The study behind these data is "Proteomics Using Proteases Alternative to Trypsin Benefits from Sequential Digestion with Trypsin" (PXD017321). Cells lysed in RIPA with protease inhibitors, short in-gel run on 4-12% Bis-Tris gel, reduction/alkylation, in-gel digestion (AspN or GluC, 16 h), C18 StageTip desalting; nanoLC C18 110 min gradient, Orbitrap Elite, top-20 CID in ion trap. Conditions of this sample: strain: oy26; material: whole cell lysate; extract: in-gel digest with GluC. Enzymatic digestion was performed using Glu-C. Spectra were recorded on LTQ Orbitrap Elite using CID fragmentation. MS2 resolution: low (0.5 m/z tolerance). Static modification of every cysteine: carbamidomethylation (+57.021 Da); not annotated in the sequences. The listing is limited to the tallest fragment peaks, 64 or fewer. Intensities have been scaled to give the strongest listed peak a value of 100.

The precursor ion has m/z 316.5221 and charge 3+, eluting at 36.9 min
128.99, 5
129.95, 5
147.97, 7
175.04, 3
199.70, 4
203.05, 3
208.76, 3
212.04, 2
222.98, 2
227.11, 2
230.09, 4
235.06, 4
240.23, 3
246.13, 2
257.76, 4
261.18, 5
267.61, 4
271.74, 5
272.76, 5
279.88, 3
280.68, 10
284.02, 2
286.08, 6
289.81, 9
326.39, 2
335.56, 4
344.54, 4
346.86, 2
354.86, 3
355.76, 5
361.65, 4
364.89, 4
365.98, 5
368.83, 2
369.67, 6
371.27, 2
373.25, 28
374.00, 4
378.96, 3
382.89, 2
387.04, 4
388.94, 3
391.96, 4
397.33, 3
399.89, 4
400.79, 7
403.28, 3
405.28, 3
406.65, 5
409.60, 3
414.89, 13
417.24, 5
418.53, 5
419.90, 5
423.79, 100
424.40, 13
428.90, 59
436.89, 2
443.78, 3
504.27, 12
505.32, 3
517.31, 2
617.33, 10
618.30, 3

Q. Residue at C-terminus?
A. Glutamate, E.

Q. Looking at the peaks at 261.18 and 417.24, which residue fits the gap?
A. The residue matching the gap of 156.06 is arginine (R), residue mass 156.10.

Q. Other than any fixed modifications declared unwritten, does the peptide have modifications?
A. Nope.

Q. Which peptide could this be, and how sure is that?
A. TTKISRLE [99%]

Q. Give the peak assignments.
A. 423.79: y7++ | 373.25: y6++ | 414.89: y7-H2O++ | 504.27: y4 | 617.33: y5 | 147.97: y1 | 417.24: y3 | 261.18: y2 | 505.32: y4 M+1 | 618.30: y5 M+1 | 203.05: b2